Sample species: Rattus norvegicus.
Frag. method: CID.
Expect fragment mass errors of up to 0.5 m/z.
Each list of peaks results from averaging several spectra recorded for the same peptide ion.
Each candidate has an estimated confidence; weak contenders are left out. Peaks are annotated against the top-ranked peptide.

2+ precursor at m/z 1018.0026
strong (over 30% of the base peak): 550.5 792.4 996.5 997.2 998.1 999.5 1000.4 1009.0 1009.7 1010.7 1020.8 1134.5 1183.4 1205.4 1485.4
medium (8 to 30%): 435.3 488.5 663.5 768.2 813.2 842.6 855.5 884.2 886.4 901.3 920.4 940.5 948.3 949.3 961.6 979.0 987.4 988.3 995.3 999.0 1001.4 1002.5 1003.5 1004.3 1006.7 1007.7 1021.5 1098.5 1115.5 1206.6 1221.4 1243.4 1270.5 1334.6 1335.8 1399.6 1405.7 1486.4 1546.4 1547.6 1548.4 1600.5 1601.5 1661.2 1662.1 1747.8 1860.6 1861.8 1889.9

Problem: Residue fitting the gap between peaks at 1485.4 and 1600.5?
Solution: That is a gap of 115.1, so it matches aspartate (D) (residue mass 115.0).

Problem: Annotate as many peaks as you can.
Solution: 435.3 is y3, 550.5 is y4, 663.5 is y5, 792.4 is y6, 920.4 is y7, 1021.5 is y8, 1134.5 is y9, 1205.4 is y10, 1334.6 is y11, 1405.7 is y12, 901.3 is b9, 1115.5 is b11, 1243.4 is b12, 1485.4 is b14, 1600.5 is b15, 1747.8 is b16, 813.2 is b8-NH3, 884.2 is b9-NH3, 996.5 is b10-H2O, 1098.5 is b11-NH3, 1009.0 is prec-H2O(2+), 1206.6 is y10 13C, 1486.4 is b14 13C, 1601.5 is b15 13C

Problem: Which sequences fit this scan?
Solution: SDLEANAEALTQEIDFLR (high, 99%)